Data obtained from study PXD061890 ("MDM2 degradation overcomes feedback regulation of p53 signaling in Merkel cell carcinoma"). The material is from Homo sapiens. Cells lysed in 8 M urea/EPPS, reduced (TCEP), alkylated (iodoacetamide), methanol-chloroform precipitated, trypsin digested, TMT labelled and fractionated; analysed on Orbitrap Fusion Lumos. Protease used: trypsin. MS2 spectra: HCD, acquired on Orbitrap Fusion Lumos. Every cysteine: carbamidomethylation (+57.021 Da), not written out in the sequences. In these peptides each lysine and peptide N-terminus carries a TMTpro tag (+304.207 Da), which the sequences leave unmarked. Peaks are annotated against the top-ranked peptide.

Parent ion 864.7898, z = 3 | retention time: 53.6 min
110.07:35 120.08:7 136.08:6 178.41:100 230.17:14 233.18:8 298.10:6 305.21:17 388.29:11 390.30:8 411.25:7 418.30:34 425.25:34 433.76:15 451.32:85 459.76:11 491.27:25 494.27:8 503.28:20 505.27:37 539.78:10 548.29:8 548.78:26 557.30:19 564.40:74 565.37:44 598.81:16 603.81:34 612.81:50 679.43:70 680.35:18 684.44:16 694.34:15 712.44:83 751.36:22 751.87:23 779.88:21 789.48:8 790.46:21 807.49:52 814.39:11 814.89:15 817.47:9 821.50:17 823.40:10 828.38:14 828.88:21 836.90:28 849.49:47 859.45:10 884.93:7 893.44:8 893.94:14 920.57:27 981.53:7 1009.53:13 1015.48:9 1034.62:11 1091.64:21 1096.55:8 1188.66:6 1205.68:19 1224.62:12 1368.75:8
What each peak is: 451.32 y1, 564.40 y2, 679.43 y3, 807.49 y4, 920.57 y5, 1034.62 y6, 1091.64 y7, 1205.68 y8, 1368.75 y9, 418.30 b1, 565.37 b2, 712.44 b3, 849.49 b4, 425.25 b4^2, 1009.53 b5, 505.27 b5^2, 1096.55 b6, 548.78 b6^2, 1224.62 b7, 612.81 b7^2, 694.34 b8^2, 751.36 b9^2, 779.88 b10^2, 836.90 b11^2, 893.44 b12^2, 789.48 y4-18, 790.46 y4-17, 1188.66 y8-17, 539.78 b6-18^2, 603.81 b7-18^2, 828.38 b11-17^2, 884.93 b12-17^2, 390.30 a1, 684.44 a3, 821.50 a4, 981.53 a5, 298.10 internal-HC, 110.07 Imm-H, 120.08 Imm-F, 136.08 Imm-Y, 305.21 cleaved tag, 751.87 b9^2 13C, 828.88 b11-17^2 13C, 893.94 b12^2 13C
Peptide: LFFHCSQYNGNLQDLK [99%]
Modifications: only the fixed ones
Formula: C105[13C]14H180N26[15N]4O32S
Monoisotopic mass: 2591.3452 Da
Mass error: +0.9 ppm
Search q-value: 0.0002
Protein match: Cold shock domain-containing protein E1 (CSDE1, O75534)
Taxon: Homo sapiens
Measured neutral mass: 2591.348 Da
Order not fixed by the main ion series: none